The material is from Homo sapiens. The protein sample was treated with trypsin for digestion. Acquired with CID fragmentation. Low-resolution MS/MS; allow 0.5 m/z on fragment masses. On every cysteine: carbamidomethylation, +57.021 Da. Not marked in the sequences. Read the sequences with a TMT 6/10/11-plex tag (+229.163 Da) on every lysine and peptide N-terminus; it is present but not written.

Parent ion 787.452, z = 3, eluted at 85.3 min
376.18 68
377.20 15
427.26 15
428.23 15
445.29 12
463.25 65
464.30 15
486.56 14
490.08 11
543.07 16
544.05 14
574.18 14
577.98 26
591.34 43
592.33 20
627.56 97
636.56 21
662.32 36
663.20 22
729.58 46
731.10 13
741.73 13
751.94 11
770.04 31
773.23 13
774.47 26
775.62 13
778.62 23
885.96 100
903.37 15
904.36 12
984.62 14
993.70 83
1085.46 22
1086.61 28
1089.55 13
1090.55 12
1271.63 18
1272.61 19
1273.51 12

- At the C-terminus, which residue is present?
  K, that is, lysine.

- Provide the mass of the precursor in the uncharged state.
  Multiplying (m/z − 1.00728) by 3 gives a neutral mass of 2359.334 Da.

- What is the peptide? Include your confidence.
  MELQQLISVWIQAQSK
Match confidence: 0.99

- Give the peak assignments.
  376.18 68 y1
377.20 15 y1 M+1
427.26 15 ?
428.23 15 ?
445.29 12 y2-H2O
463.25 65 y2
464.30 15 y2 M+1
486.56 14 ?
490.08 11 b2
543.07 16 ?
544.05 14 ?
574.18 14 y3-NH3
577.98 26 b8-H2O++
591.34 43 y3
592.33 20 y3 M+1
627.56 97 b9-H2O++
636.56 21 b9++
662.32 36 y4
663.20 22 ?
729.58 46 b10++
731.10 13 ?
741.73 13 ?
751.94 11 y11++
770.04 31 ?
773.23 13 ?
774.47 26 ?
775.62 13 ?
778.62 23 ?
885.96 100 b13++
903.37 15 y6
904.36 12 ?
984.62 14 ?
993.70 83 ?
1085.46 22 b7
1086.61 28 ?
1089.55 13 y7
1090.55 12 ?
1271.63 18 b9
1272.61 19 ?
1273.51 12 ?

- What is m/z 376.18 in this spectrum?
  Peak m/z 376.18 -> y1: the last residue (K), charge 1+.